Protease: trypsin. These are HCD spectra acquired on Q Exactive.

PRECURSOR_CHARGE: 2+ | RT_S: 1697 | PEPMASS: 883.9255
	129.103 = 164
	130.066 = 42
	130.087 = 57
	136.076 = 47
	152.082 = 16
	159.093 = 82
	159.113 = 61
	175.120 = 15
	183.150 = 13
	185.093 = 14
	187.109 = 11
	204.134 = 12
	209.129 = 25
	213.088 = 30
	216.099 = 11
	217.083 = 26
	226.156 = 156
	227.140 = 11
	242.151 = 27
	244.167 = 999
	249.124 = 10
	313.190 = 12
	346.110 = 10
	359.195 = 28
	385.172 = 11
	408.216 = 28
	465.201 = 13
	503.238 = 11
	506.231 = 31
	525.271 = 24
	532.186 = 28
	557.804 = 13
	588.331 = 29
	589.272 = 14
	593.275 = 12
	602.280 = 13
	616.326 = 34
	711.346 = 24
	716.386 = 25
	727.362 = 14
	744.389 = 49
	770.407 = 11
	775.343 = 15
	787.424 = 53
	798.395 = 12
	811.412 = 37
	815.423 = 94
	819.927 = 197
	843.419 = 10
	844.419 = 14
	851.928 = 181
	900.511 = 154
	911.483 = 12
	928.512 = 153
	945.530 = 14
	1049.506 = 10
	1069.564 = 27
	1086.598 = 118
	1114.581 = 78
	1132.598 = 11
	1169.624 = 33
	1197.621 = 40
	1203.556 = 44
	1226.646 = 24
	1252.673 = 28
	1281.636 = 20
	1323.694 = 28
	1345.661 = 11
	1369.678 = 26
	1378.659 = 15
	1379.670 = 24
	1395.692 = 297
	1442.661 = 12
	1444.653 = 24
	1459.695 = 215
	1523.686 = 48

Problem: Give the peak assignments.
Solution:
  244.17 y2 +PK
  359.20 y3 +D
  506.23 y4 +M[Oxidation]
  503.24 b4
  616.33 b5 +L
  744.39 b6 +Q
  815.42 b7 +A
  408.22 b7++
  928.51 b8 +I
  1114.58 b9 +W
  557.80 b9++
  1523.69 b12 +M[Oxidation]M[Oxidation]D
  129.10 y1-H2O
  130.09 y1-NH3
  226.16 y2-H2O
  227.14 y2-NH3
  589.27 y5-CH4SO
  775.34 y6-CH4SO
  385.17 b3-NH3
  727.36 b6-NH3
  798.40 b7-NH3
  911.48 b8-NH3
  1197.62 b10-CH4SO
  1459.70 b12-CH4SO
  588.33 a5
  716.39 a6
  787.42 a7
  900.51 a8
  1086.60 a9
  851.93 precursor-CH4SO++
  185.09 int(DP-CO)
  213.09 int(DP)
  216.10 int(NT)
  242.15 int(LQ)
  313.19 int(LQA)
  159.09 imm W

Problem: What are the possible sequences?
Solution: {"RMNTLQAIWM[Oxidation]M[Oxidation]DPK": "secure, 99%"}

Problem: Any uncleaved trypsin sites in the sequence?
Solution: 1 left uncut: after R1.